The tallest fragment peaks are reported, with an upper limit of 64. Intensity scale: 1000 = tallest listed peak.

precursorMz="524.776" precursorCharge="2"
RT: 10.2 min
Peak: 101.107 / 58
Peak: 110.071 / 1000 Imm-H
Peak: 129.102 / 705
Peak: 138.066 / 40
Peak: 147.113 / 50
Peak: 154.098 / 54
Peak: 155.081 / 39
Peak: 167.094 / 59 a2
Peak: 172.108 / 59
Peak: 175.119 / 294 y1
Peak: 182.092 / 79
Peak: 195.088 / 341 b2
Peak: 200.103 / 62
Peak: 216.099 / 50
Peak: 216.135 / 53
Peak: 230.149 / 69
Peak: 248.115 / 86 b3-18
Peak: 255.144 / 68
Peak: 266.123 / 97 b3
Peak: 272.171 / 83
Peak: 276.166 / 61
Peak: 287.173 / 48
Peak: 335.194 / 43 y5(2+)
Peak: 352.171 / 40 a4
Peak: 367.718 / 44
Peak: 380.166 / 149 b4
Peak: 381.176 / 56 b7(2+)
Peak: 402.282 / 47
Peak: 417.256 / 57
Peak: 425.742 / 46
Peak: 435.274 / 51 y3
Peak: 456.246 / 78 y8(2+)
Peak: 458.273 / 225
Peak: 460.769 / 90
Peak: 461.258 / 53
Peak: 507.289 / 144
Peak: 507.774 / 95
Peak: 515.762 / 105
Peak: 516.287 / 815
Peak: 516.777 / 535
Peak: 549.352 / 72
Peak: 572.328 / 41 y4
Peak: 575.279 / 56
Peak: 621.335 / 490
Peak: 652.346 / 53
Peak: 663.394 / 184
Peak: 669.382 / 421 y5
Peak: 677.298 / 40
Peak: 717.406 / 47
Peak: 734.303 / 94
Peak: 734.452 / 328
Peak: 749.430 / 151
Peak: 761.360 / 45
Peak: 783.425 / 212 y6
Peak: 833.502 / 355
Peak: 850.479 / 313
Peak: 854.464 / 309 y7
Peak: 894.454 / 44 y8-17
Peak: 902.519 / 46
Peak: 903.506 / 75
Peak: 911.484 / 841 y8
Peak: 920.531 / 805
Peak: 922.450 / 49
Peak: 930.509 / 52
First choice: HGANPHFLR
Assignment confidence: firm
Alternatives: -
Theoretical neutral mass: 1047.5362 Da; Intensity explained: 37%; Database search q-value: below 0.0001; Neutral mass: 1047.537 Da
Likely co-fragmented peptide: KSVANFKVR [z=2] - b2 216.135, y3 402.282, y4 549.352, y5 663.394, y7 833.502, y8 920.531

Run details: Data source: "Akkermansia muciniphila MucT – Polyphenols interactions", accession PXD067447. Material from Akkermansia muciniphila ATCC BAA-835 was analysed. Sample details: strain: MucT (ATCC BAA-835); material: cells; medium: basal medium; treatment: vehicle control; time: 21 h. Digested with trypsin. Data were collected with HCD fragmentation on Orbitrap Exploris 480.